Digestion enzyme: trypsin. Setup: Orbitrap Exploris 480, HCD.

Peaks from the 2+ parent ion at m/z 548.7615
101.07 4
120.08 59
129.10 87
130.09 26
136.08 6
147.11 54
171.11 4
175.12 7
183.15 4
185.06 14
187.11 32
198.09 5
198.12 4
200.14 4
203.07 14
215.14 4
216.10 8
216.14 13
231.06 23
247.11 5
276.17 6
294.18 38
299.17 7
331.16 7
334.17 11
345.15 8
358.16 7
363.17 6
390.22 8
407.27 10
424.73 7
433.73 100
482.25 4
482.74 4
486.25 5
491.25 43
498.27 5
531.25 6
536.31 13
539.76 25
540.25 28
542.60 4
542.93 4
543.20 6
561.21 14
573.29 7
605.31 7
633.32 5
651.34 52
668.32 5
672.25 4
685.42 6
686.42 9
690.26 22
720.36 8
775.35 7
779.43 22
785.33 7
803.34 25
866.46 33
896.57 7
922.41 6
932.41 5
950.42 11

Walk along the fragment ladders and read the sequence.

The precursor has m/z 548.7615 and charge 2+, which gives a neutral mass of 1095.508 Da.

The y series goes from the C-terminus, and its starting value is water plus a proton (19.018):
y1 147.11: +128.09 = K
y2 294.18: +147.07 = F
y3 407.27: +113.09 = L/I
y4 536.31: +129.04 = E
y5 651.34: +115.03 = D
y6 779.43: +128.09 = K
y7 866.46: +87.03 = S
Taking the last y ion from MH+ leaves 230.06 = possibly D + D

b series from the N-terminal end, starting value H+ (1.007):
b2 231.06: +230.05 = possibly D + D
b 561.21: +330.15 = an unread stretch
b 690.26: +129.05 = E
b 803.34: +113.08 = L/I
b 950.42: +147.08 = F
MH+ - H2O - last b ion: 128.09 = K

These steps get as far as [gap 230.05]SKDELFK, leaving the gaps open. I and L are not distinguished.

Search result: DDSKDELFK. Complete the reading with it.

230.05 = DD (calculated 230.054)
Calculated mass 1095.508 Da; observed 1095.508 Da.

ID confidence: high, 99%
Peak identities:
| m/z | ion |
|---|---|
| 147.11 | y1 |
| 294.18 | y2 |
| 407.27 | y3 |
| 536.31 | y4 |
| 651.34 | y5 |
| 779.43 | y6 |
| 390.22 | y6 2+ |
| 866.46 | y7 |
| 433.73 | y7 2+ |
| 491.25 | y8 2+ |
| 231.06 | b2 |
| 561.21 | b5 |
| 690.26 | b6 |
| 803.34 | b7 |
| 950.42 | b8 |
| 129.10 | y1-H2O |
| 130.09 | y1-NH3 |
| 276.17 | y2-H2O |
| 633.32 | y5-H2O |
| 424.73 | y7-H2O 2+ |
| 482.25 | y8-H2O 2+ |
| 482.74 | y8-NH3 2+ |
| 543.20 | b5-H2O |
| 672.25 | b6-H2O |
| 785.33 | b7-H2O |
| 203.07 | a2 |
| 775.35 | a7 |
| 539.76 | precursor-H2O 2+ |
| 540.25 | precursor-NH3 2+ |
| 198.12 | internal-SK-H2O |
| 216.14 | internal-SK |
| 331.16 | internal-DSK |
| 358.16 | internal-DEL |
| 486.25 | internal-KDEL |
| 120.08 | immonium F |